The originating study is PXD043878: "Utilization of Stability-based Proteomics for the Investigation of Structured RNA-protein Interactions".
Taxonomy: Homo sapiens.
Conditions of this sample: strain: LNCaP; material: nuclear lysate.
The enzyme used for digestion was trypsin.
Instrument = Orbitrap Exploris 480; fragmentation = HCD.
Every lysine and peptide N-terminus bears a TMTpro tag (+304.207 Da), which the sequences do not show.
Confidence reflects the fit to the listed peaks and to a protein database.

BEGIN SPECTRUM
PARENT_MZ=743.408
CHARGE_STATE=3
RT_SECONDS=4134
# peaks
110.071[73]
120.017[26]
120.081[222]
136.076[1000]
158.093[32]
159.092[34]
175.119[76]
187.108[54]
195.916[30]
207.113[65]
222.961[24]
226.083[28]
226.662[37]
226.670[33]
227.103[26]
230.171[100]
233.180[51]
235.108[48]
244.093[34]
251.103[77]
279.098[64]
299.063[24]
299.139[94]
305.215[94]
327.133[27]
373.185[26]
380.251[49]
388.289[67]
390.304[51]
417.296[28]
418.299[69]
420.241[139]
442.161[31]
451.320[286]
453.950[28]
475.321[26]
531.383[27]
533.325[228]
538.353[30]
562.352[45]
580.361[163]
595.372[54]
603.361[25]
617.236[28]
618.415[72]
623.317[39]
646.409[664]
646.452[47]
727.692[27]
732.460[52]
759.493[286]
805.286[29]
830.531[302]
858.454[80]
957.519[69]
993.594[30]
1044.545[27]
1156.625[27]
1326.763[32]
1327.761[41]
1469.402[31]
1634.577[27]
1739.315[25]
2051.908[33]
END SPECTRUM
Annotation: 136.076 imm. Y, 646.409 b(3), 830.531 b(5), 451.320 y(1), 759.493 b(4), 533.325 b(2), 580.361 y(2), 420.241 b(1), 305.215 cleaved tag, 299.139 int. YY-CO, 858.454 y(4), 251.103 int. YD-CO, 618.415 a(3), 957.519 y(5), 207.113 int. AY-CO, 279.098 int. YD, 235.108 int. AY, 562.352 y(2)-H2O, 442.161 int. YYD, 993.594 b(6), 327.133 int. YY
Proposed peptide: DLLIAYYDVDYEK
Probability correct: 0.99
Not ruled out: none in contention
Modified residues: only the fixed ones; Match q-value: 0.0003; Organism: Homo sapiens; Order not fixed by the main ion series: Y7-D8, D10-Y11